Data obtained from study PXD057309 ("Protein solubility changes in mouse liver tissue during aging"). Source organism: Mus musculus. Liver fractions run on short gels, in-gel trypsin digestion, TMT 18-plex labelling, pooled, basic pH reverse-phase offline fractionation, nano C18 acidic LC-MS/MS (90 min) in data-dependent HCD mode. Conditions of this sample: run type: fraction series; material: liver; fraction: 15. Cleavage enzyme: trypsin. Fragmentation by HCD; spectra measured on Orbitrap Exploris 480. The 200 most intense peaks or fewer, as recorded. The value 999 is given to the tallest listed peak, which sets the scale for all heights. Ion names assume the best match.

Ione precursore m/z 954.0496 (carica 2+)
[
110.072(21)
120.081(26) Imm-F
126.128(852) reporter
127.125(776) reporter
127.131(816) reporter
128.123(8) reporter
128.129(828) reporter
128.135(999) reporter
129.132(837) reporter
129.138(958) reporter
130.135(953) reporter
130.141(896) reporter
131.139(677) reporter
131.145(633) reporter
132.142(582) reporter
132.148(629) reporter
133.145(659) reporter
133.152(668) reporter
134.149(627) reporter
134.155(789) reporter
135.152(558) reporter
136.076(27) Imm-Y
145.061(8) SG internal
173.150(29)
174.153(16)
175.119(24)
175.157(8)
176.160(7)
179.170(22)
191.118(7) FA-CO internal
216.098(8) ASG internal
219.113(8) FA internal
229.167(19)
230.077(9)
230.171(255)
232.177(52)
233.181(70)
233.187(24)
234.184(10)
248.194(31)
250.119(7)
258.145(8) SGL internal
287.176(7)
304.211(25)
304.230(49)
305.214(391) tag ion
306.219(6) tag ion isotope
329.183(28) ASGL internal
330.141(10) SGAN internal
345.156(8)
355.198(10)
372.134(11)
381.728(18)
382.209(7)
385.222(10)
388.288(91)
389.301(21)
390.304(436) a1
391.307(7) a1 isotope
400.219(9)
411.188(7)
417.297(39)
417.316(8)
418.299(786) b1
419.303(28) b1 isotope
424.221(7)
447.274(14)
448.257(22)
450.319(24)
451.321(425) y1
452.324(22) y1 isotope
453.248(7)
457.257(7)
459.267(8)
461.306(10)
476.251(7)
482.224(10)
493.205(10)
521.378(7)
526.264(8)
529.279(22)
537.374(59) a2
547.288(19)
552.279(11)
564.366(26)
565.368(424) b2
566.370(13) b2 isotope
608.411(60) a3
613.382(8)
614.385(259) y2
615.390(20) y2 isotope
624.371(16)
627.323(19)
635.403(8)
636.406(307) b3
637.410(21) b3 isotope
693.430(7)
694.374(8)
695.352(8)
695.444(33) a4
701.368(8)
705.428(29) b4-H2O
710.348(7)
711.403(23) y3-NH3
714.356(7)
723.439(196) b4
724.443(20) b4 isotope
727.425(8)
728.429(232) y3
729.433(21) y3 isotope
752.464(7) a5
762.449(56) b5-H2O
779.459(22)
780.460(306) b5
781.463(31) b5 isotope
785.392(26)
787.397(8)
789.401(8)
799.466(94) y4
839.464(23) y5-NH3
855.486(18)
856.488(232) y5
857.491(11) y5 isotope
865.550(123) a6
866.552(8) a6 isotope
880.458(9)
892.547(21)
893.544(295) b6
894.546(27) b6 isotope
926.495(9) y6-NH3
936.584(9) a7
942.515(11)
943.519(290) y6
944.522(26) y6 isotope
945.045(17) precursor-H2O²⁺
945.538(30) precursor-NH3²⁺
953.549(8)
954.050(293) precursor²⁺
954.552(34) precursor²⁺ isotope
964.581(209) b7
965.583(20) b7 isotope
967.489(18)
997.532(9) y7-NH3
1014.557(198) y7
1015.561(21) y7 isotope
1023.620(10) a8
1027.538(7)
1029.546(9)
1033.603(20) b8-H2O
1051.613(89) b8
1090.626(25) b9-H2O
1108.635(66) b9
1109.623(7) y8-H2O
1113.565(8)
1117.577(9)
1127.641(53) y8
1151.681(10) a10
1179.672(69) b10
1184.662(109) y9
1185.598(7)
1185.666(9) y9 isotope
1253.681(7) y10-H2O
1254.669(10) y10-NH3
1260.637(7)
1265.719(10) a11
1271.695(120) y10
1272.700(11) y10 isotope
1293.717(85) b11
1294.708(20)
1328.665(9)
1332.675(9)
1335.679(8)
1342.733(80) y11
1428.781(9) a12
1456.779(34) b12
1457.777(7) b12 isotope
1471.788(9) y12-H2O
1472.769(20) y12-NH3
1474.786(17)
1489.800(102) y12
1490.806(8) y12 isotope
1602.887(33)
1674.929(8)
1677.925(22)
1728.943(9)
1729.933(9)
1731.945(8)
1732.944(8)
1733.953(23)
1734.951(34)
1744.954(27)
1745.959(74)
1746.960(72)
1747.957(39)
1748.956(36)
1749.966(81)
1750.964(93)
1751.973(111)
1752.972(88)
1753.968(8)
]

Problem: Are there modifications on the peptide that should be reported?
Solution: Yes, this peptide carries a TMTpro tag on the N-terminus and a TMTpro tag on K13.

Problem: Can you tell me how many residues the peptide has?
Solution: Peptide length = 13 residues.

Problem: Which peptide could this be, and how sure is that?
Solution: (tmtpro)-IFASGLASGANYK(tmtpro), almost certain

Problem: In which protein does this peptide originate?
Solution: Ras-interacting protein 1 (Rasip1, Q3U0S6), residues 147 to 159.